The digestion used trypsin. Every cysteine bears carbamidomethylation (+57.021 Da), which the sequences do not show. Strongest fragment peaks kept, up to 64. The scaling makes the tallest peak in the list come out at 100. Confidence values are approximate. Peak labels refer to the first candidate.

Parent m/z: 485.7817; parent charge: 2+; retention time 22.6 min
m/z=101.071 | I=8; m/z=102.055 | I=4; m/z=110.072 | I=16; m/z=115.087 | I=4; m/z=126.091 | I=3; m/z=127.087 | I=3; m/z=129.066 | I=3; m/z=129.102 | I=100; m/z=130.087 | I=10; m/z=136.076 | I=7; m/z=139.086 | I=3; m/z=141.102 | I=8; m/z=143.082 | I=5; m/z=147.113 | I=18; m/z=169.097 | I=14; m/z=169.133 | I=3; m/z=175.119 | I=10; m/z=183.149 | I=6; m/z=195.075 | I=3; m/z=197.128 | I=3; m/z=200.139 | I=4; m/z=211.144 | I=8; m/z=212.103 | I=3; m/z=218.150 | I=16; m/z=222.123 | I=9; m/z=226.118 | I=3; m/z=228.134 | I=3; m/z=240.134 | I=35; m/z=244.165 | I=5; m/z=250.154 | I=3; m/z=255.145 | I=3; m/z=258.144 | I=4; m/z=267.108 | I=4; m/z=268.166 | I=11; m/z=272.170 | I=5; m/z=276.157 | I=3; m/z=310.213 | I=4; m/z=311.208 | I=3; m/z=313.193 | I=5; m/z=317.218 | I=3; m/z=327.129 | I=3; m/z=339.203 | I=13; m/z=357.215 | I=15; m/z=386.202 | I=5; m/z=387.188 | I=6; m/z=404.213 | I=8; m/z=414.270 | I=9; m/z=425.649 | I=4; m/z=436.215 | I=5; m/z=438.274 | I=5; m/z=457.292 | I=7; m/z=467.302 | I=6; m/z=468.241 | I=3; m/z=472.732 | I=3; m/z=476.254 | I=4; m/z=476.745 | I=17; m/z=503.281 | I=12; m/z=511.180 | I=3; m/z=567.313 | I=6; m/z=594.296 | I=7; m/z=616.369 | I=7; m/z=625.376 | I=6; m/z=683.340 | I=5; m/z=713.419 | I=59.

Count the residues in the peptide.
A total of 8 residues.

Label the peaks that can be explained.
101.071 imm Q, 102.055 a1, 129.102 y1-H2O, 130.087 y1-NH3, 147.113 y1, 240.134 b2-H2O, 258.144 b2, 276.157 y2, 310.213 int PLV, 339.203 b6-H2O++, 357.215 y6++, 386.202 y3-H2O, 387.188 y3-NH3, 404.213 y3, 503.281 y4, 567.313 int PLVQE, 616.369 y5, 713.419 y6

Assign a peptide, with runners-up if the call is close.
#1 EKPLVQEK (prob. 0.99)